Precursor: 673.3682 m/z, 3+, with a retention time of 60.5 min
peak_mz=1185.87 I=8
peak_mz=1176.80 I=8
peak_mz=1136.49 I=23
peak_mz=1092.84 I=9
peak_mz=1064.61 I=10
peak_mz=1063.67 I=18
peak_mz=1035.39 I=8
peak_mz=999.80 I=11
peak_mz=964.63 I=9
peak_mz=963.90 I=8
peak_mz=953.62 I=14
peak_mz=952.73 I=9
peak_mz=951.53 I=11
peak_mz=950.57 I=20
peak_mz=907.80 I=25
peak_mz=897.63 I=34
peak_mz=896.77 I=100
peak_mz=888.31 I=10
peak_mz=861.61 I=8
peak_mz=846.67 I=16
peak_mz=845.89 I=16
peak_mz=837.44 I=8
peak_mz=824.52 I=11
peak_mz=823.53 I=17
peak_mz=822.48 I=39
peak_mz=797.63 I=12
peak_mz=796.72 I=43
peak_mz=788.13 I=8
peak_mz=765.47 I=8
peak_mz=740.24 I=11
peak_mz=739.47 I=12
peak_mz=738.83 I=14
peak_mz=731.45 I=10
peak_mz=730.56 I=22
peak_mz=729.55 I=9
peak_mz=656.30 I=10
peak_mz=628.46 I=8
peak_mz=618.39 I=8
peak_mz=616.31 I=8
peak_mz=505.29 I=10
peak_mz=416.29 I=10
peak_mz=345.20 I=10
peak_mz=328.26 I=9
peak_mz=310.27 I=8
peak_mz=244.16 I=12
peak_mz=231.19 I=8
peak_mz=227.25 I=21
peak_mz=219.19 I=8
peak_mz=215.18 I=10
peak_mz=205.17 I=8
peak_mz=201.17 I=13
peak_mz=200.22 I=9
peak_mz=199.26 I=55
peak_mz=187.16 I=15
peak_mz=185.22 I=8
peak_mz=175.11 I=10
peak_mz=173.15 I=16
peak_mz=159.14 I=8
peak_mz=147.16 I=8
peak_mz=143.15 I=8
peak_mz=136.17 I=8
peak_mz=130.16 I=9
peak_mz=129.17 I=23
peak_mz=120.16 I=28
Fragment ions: 175.11: y1 +R, 618.39: y5, 765.47: y6 +F, 822.48: y7 +G, 950.57: y8 +K, 1063.67: y9 +L, 1176.80: y10 +I, 738.83: y13^2 +QGD, 796.72: y14^2 +D, 845.89: y15^2 +V, 896.77: y16^2 +T, 227.25: b2 +II, 328.26: b3 +T, 310.27: b3-H2O, 199.26: a2, 120.16: F immonium, 823.53: y7 13C, 951.53: y8 13C, 1064.61: y9 13C
Top hit: IITVDQGDILKGFTNVER - confident, 99%
Modifications: none | Molecular formula: C89H148N24O29 | Theoretical neutral mass: 2017.0844 Da | Mass error: -0.8 ppm | Share of listed intensity explained: 46% | Bonds covered: 11 of 17 | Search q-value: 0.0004 | From protein: GST C-terminal domain-containing protein (A0A913XD48) | Protein positions: 170-187 | Observed mass: 2017.083 Da | Order not shown by the fragments: Q6-D8, T14-E17

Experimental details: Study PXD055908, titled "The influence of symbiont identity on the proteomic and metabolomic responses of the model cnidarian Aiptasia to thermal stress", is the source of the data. Sample source (organism): Exaiptasia diaphana. Conditions of this sample: material: host tissue fraction (symbionts removed). The digestion used trypsin. Tandem mass spectra were obtained on Orbitrap Fusion Lumos by means of HCD fragmentation. Low-resolution MS/MS; allow 0.5 m/z on fragment masses.